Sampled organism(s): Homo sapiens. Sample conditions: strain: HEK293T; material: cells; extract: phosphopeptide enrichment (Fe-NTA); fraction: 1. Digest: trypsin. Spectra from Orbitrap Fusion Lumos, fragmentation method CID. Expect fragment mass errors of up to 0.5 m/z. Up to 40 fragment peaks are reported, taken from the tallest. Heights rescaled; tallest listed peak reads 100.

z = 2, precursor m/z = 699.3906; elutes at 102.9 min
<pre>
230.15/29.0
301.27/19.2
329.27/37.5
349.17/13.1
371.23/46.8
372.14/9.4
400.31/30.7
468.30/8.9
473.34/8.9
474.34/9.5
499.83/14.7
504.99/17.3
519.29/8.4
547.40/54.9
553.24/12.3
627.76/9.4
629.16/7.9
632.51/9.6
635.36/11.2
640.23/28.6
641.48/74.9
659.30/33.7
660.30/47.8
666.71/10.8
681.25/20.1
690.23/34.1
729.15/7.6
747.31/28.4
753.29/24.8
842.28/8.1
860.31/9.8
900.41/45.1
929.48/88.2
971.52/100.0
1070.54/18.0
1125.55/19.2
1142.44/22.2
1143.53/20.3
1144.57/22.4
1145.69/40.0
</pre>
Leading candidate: [TMT6plex]-VAFISLS[Phospho]PVR (confident)
Modified residues: a TMT 6/10/11-plex tag on the N-terminus and phosphorylation on S7
Molecular formula: C59[13C]4H106N14[15N]O18P
Calculated mass: 1396.7682 Da
Precursor error: -1.1 ppm
Intensity explained: 53%
Bond coverage: 5 of 9
Protein match: Ubinuclein-2 (UBN2, Q6ZU65)
Species: Homo sapiens
Observed mass: 1396.767 Da
Residues the ladder does not order: S5-S7, P8-R10
Marked peaks:
371.23,y3
499.83,y8^2
329.27,b1
400.31,b2
547.40,b3
660.30,b4
553.24,y5-H3PO4
900.41,y8-H3PO4
971.52,y9-H3PO4
929.48,b7-H3PO4
301.27,a1
519.29,a3
632.51,a4
690.23,parent-H2O^2
372.14,y3 M+1